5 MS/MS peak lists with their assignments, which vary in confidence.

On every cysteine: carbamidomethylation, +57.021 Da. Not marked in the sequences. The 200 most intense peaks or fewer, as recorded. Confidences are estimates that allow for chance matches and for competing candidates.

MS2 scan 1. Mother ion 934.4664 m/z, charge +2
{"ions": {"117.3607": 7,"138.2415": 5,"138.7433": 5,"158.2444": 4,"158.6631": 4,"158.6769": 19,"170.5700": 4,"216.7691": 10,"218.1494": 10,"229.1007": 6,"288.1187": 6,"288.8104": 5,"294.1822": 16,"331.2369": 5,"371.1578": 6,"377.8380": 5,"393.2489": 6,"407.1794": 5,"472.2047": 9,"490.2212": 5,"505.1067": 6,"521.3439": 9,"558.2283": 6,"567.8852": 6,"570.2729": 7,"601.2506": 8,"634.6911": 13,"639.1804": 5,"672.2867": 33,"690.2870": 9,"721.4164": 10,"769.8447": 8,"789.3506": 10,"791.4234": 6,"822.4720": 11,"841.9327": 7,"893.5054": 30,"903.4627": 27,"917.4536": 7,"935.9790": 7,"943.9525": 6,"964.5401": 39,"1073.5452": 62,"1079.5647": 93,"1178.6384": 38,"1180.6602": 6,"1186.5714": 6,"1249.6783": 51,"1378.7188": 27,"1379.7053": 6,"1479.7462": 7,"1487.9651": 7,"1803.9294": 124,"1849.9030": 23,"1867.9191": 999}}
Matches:
1) GETTTEAVDAATAEKVFK (prob. 90%)
Molecular formula: C80H130N20O31
Theoretical neutral mass: 1866.9211 Da
Precursor error: -1.5 ppm
Intensity explained: 76%
Protein: Immunoglobulin G-binding protein G (spg, P06654)
Protein's organism: Streptococcus sp.
Order not shown by the fragments: G1-T3, A13-E14, F17-K18
Peak labels:
288.1187 → b3
294.1822 → y2
371.1578 → b4-H2O
393.2489 → y3
472.2047 → b5-H2O
521.3439 → y4
601.2506 → b6-H2O
672.2867 → b7-H2O
690.2870 → b7
721.4164 → y6
789.3506 → b8
822.4720 → y7
893.5054 → y8
964.5401 → y9
1079.5647 → y10
1178.6384 → y11
1249.6783 → y12
1378.7188 → y13
1479.7462 → y14
1867.9191 → precursor

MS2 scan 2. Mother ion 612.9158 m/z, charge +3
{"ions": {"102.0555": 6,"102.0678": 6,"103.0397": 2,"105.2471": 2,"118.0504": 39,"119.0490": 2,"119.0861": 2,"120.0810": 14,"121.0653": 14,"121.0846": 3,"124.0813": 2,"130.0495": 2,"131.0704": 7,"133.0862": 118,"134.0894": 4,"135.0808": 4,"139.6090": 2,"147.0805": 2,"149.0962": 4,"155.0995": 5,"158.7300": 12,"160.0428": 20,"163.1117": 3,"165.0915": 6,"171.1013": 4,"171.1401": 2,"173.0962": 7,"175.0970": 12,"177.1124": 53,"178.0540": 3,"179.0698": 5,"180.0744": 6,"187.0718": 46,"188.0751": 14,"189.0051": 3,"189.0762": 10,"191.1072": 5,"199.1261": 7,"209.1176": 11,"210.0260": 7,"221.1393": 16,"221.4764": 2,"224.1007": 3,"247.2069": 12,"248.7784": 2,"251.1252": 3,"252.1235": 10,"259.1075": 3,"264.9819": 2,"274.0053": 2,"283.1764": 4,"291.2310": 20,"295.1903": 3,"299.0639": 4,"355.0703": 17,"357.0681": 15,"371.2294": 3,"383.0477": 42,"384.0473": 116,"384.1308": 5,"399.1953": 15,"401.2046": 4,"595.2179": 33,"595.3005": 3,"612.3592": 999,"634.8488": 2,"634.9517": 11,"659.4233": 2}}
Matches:
1) EESNCCM[Oxidation]YSDKRNK (prob. 60%)
2) something else (prob. 40%)
Peak labels:
102.0555 → a1

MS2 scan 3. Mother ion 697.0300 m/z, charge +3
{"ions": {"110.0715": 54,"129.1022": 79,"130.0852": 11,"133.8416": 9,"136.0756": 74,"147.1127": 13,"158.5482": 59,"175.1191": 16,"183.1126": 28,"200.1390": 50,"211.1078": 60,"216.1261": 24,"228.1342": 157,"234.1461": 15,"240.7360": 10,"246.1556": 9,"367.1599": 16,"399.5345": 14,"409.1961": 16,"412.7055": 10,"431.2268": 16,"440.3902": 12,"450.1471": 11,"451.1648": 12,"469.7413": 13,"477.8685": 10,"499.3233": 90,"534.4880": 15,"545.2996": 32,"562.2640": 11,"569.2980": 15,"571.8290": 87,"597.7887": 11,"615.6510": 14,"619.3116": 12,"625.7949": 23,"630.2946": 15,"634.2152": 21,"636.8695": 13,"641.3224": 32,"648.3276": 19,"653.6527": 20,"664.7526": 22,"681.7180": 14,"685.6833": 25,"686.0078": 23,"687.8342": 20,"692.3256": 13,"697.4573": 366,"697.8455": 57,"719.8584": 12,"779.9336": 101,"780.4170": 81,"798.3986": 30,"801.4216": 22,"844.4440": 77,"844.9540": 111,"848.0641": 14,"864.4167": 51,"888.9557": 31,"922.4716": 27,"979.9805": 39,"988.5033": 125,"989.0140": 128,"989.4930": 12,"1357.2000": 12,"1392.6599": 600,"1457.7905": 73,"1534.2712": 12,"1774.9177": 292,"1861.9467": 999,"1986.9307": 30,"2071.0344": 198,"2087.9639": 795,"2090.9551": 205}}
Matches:
1) LNSSETADLLKEKDEQIR (prob. 90%)
Molecular formula: C87H149N25O34
Theoretical neutral mass: 2088.0699 Da
Precursor error: -0.8 ppm
Intensity explained: 37%
Protein: TATA element modulatory factor (TMF1, P82094)
Protein's organism: Homo sapiens
Order not shown by the fragments: A7-D14, E15-I17
Peak labels:
175.1191 → y1
200.1390 → a2
211.1078 → b2-NH3
228.1342 → b2
499.3233 → LKEK internal
545.2996 → y4
779.9336 → y13++
844.4440 → y14++
922.4716 → y16-H2O++
979.9805 → y17-NH3++
988.5033 → y17++
1457.7905 → y12
1774.9177 → y15
1861.9467 → y16

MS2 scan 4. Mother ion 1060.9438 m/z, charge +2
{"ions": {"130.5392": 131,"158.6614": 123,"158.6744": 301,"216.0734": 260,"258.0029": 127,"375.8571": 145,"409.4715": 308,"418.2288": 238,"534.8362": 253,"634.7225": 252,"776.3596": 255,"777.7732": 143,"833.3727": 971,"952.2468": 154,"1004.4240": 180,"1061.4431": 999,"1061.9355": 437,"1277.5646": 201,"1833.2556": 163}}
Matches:
1) GGPGSECAEWAWGPCTPSSK (prob. 60%)
2) something else (prob. 40%)
Peak labels:
418.2288 → y4
776.3596 → y7
833.3727 → y8

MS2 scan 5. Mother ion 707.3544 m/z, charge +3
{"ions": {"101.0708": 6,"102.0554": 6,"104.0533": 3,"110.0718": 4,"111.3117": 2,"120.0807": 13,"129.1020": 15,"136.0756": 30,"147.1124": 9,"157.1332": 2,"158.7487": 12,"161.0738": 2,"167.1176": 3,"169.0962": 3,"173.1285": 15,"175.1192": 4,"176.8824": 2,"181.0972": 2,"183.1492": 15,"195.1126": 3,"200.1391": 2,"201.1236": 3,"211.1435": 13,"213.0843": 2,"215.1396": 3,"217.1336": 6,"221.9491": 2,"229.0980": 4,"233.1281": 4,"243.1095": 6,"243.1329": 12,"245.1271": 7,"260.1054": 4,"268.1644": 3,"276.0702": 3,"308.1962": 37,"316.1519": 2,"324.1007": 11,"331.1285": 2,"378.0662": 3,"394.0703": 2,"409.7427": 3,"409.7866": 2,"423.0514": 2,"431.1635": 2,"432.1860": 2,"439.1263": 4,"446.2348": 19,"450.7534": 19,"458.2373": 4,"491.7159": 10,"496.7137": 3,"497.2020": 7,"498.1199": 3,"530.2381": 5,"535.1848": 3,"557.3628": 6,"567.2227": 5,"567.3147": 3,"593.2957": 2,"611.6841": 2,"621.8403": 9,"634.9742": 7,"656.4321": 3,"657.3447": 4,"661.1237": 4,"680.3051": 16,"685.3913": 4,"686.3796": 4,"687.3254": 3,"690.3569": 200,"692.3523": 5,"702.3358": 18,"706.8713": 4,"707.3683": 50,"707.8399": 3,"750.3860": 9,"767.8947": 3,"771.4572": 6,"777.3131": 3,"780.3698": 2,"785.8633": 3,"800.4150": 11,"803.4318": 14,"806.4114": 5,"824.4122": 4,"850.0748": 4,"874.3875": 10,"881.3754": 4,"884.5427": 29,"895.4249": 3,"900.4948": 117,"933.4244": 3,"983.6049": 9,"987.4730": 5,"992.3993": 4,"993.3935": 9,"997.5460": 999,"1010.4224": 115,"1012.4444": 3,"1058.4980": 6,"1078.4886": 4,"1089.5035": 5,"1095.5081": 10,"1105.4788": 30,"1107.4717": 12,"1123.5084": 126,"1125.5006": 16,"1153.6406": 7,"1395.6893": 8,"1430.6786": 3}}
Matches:
1) YCDKINSEIPPLPFPSSR (prob. 90%)
Molecular formula: C95H146N24O29S
Theoretical neutral mass: 2119.0408 Da
Precursor error: +0.3 ppm
Intensity explained: 78%
Protein: Probable E3 ubiquitin-protein ligase HERC1 (HERC1, Q15751)
Protein's organism: Homo sapiens
Order not shown by the fragments: Y1-C2, N6-S7, P11-L12, P13-F14, P15-S17
Peak labels:
102.0554 → Imm-E
120.0807 → Imm-F
136.0756 → Imm-Y
167.1176 → PP-CO internal
175.1192 → y1
183.1492 → IP-CO internal
195.1126 → PP internal
211.1435 → IP internal
215.1396 → EI-CO internal
243.1329 → EI internal
245.1271 → y2-NH3
308.1962 → IPP internal
324.1007 → b2
432.1860 → b7-H2O++
439.1263 → b3
446.2348 → y4
450.7534 → y8++
496.7137 → b8-H2O++
497.2020 → b8-NH3++
567.2227 → b4
680.3051 → b5
690.3569 → y6
881.3754 → b7
900.4948 → y8
993.3935 → b8-NH3
997.5460 → y9
1010.4224 → b8
1095.5081 → a9
1123.5084 → b9

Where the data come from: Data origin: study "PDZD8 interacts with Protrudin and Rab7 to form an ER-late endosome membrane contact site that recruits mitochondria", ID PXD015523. Sampled organism(s): Homo sapiens. The study identifies interaction partners of the ER protein PDZD8 and of Protrudin (ZFYVE27) to characterise an ER–late endosome membrane contact site. Endogenous proteins were immunoprecipitated from crosslinked HCT116 cells with anti-PDZD8 or anti-Protrudin antibodies, or without antibody as control, in three biological replicates each, and analysed by label-free mass spectrometry. DSP-crosslinked HCT116 lysates; antibody pull-down on protein G magnetic beads, on-column trypsin digestion, C18 StageTips; 50 cm PepMap column, 140 min gradient, Q Exactive Plus, data-dependent top-10 HCD; MaxQuant/Andromeda peak lists. The protease used was trypsin. Acquired on Q Exactive Plus. Peaks come from MaxQuant's processed lists, in which most multiply charged fragments are given as 1+.